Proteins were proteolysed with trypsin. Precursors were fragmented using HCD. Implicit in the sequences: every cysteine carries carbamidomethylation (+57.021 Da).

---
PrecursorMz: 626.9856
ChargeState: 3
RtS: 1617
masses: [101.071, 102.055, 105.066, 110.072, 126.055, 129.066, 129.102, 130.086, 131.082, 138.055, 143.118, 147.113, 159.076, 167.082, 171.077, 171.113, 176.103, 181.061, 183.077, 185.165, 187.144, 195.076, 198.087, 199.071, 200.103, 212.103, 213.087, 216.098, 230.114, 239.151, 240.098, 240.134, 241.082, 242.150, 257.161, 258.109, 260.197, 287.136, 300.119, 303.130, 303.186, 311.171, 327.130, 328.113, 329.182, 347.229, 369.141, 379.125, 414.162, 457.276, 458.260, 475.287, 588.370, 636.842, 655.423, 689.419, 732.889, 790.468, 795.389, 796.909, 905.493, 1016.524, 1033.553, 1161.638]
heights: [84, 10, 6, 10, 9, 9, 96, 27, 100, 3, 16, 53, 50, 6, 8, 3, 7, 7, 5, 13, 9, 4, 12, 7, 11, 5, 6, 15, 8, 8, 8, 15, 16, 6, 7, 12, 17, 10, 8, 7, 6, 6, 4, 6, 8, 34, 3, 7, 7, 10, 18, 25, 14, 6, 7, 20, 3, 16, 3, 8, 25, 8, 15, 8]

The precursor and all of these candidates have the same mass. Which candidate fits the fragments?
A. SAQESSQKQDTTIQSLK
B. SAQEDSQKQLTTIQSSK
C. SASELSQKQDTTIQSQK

A - SAQESSQKQDTTIQSLK.

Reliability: 0.99
Peaks accounted for: y1 (147.113), y2 (260.197), y3 (347.229), y4 (475.287), y5 (588.370), y6 (689.419), y7 (790.468), y8 (905.493), y9 (1033.553), y10 (1161.638), y14^2+ (796.909), b2 (159.076), b3 (287.136), y1-18 (129.102), y1-17 (130.086), y4-18 (457.276), y4-17 (458.260), y9-17 (1016.524), y11-17^2+ (636.842), a2 (131.082), internal SQ-18 (198.087), internal AQ (200.103), internal SQ (216.098), internal QE-28 (230.114), internal QE-18 (240.098), internal IQ (242.150), internal QK (257.161), internal QE (258.109), internal SSQ (303.130), internal IQS-18 (311.171), internal IQS (329.182), imm Q (101.071), imm E (102.055)